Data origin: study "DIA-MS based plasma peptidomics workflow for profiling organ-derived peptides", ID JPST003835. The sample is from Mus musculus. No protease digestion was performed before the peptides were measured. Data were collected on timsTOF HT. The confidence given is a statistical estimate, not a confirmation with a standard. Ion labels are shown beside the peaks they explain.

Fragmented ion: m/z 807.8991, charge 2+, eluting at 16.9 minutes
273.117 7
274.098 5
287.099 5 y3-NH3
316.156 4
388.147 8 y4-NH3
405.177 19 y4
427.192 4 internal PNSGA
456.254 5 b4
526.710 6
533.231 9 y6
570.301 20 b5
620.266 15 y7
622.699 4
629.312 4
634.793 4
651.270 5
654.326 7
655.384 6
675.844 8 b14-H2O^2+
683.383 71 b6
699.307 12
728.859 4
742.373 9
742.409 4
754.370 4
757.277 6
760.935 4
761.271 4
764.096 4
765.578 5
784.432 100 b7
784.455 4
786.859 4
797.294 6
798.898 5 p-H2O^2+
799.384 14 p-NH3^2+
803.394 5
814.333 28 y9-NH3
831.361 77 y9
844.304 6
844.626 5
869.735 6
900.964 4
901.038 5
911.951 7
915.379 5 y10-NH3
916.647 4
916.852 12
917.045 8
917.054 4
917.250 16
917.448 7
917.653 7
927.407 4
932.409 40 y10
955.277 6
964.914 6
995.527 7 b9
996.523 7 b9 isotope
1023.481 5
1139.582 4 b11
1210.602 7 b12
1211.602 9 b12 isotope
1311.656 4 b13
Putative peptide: DARLNITPNSGATGNN - 99%
Modified residues: none
Precursor error: +4.9 ppm
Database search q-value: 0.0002
From protein: Protein NDRG1 (Ndrg1, Q62433)
Protein positions: 369-384
Taxon: Mus musculus
Order not shown by the fragments: D1-L4, P8-N9, G14-N16